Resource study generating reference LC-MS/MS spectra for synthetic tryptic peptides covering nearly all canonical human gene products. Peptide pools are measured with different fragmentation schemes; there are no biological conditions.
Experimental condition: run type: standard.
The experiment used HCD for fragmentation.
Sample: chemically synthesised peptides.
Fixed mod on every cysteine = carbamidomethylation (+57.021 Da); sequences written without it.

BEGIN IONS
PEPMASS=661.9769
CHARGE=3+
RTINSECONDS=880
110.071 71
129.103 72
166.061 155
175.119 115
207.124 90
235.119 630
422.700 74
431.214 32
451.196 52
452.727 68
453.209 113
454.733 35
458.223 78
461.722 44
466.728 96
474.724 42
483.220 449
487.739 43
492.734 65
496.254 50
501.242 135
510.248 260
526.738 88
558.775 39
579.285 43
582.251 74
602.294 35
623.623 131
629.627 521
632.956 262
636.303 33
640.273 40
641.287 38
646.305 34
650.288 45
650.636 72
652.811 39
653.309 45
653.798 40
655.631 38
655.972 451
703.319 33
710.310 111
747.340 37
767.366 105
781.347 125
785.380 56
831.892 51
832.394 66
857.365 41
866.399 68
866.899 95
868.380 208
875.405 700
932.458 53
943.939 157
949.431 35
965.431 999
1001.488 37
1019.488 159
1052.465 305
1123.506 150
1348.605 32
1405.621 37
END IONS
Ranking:
- PHSEKGPQASPSAQEYDR	99%
Molecular formula: C83H126N26O31; Calculated monoisotopic mass: 1982.9082 Da; Matched intensity: 82%; Cleavages seen: 15 of 17; Measured neutral mass: 1982.909 Da; Residues the ladder does not order: P7-Q8, Y16-D17
Marked peaks:
  110.071 imm. H
  175.119 y1
  207.124 a2
  235.119 b2
  422.700 b8-NH3 2+
  431.214 b8 2+
  451.196 b4
  453.209 y3
  458.223 b9-NH3 2+
  466.728 b9 2+
  483.220 y8 2+
  501.242 b10-H2O 2+
  510.248 b10 2+
  526.738 y9 2+
  558.775 b11 2+
  579.285 b5
  582.251 y4
  602.294 b12 2+
  629.627 y17 3+
  636.303 b6
  655.972 precursor-H2O 3+
  703.319 y13 2+
  710.310 y5
  767.366 y14 2+
  781.347 y6
  831.892 y15 2+
  832.394 y15 2+ M+1
  866.399 y16-H2O 2+
  866.899 y16-NH3 2+
  868.380 y7
  875.405 y16 2+
  932.458 b9
  943.939 y17 2+
  965.431 y8
  1001.488 b10-H2O
  1019.488 b10
  1052.465 y9
  1123.506 y10
  1348.605 y12
  1405.621 y13